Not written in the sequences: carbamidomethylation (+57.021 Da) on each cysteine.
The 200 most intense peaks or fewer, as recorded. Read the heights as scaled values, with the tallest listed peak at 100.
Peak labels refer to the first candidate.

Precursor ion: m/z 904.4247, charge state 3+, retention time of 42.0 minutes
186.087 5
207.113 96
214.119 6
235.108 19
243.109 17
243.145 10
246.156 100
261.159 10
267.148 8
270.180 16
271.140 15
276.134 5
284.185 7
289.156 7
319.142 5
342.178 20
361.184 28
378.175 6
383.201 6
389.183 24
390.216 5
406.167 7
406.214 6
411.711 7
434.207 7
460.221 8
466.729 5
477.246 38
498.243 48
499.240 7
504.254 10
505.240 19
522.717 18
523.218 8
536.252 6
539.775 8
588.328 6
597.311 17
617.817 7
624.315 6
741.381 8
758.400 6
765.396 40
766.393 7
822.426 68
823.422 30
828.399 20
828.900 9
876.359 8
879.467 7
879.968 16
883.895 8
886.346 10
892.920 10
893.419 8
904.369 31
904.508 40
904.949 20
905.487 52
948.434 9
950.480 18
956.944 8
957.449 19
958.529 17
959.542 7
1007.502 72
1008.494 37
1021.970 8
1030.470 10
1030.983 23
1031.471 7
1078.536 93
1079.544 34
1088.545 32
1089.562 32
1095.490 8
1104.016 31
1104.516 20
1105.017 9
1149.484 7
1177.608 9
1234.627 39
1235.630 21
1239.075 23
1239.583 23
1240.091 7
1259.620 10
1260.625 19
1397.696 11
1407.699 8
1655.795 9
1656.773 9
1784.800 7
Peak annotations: y2 246.156 | y3 361.184 | y4 498.243 | y5 597.311 | y7 765.396 | y7^2 383.201 | y8 822.426 | y8^2 411.711 | y9 950.480 | y10 1007.502 | y10^2 504.254 | y11 1078.536 | y11^2 539.775 | y12 1177.608 | y13 1234.627 | y13^2 617.817 | y14 1397.696 | y17 1655.795 | y17^2 828.399 | y18^2 892.920 | y19^2 956.944 | y20^2 1030.470 | y21^2 1104.016 | y25^2 1239.075 | b2 235.108 | b5 406.167 | b6 505.240 | y19-NH3^2 948.434 | y20-NH3^2 1021.970 | b11-H2O 1095.490 | a2 207.113 | a5 378.175 | a6 477.246 | int(GQ) 186.087 | int(GGV) 214.119 | int(GQG) 243.109 | int(GGGV) 271.140 | int(FQ) 276.134 | y7 13C 766.393 | y8 13C 823.422 | y17^2 13C 828.900 | y18^2 13C 893.419 | y11 13C 1079.544 | y21^2 13C 1104.516 | y21^2 13C2 1105.017 | y13 13C 1235.630 | y25^2 13C 1239.583 | y25^2 13C2 1240.091
Assignment: AYGGGVFFQEGSNYGVAGQGPAVHDAR - firm, 99%
Mods: none
Monoisotopic mass: 2710.2524 Da
Intensity explained: 64%
Bond coverage: 19 of 26
Protein: TonB-dependent transporter Oar (oar, P38370)
Taxon: Myxococcus xanthus
Neutral mass: 2710.252 Da
Residues whose order the peaks leave open: A1-Y2, G11-N13, P21-A22, A26-R27

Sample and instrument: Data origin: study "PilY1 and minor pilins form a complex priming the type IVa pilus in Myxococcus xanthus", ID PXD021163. Origin (species): Myxococcus xanthus DK 1622. Experimental condition: strain: DK1622 derivative. For digestion, trypsin was used. The experiment used Q Exactive as its mass spectrometer.